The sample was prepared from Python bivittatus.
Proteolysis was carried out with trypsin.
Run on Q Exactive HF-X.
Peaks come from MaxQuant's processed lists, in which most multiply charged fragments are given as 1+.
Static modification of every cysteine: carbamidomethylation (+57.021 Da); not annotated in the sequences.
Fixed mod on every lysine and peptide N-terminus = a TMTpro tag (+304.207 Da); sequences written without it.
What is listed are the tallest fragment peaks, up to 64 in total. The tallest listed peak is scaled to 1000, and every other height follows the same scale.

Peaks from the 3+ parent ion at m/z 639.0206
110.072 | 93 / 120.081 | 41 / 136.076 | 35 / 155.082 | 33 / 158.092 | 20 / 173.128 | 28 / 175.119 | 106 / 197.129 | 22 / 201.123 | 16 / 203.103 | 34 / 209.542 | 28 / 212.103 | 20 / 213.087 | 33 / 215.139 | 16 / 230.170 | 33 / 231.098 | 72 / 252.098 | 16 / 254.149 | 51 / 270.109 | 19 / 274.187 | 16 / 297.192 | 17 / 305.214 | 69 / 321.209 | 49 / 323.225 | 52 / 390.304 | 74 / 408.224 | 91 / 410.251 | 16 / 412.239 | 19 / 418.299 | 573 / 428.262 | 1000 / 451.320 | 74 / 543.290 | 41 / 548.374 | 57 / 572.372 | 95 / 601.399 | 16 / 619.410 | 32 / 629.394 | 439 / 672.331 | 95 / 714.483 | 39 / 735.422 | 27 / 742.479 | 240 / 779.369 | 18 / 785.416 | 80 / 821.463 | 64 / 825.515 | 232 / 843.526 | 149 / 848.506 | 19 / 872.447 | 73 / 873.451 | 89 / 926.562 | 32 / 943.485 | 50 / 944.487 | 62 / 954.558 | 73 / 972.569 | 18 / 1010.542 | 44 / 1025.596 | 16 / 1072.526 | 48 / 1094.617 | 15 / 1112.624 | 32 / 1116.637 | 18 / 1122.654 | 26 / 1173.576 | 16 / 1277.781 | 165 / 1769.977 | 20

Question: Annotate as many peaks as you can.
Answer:
175.12	y1
274.19	y2
428.26	y4
543.29	y5
672.33	y6
785.42	y7
872.45	y8
943.49	y9
1072.53	y10
1173.58	y11
418.30	b1
572.37	b3
629.39	b4
742.48	b5
843.53	b6
972.57	b7
158.09	y1-NH3
410.25	y4-H2O
825.52	b6-H2O
954.56	b7-H2O
1025.60	b8-H2O
1112.62	b9-H2O
390.30	a1
601.40	a4
714.48	a5
155.08	internal PG
173.13	internal SL-CO
197.13	internal LT-H2O
201.12	internal SL
203.10	internal TE-CO
212.10	internal PGG
213.09	internal DP
215.14	internal LT
231.10	internal TE
254.15	internal PGV
270.11	internal DPG
305.21	tag ion

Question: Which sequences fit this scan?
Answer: LPGGLTEASLEDPGVR (secure, 99%)

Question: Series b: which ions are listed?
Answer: b1, b3, b4, b5, b6 and b7.

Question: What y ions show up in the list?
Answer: y1, y2, y4, y5, y6, y7, y8, y9, y10 and y11.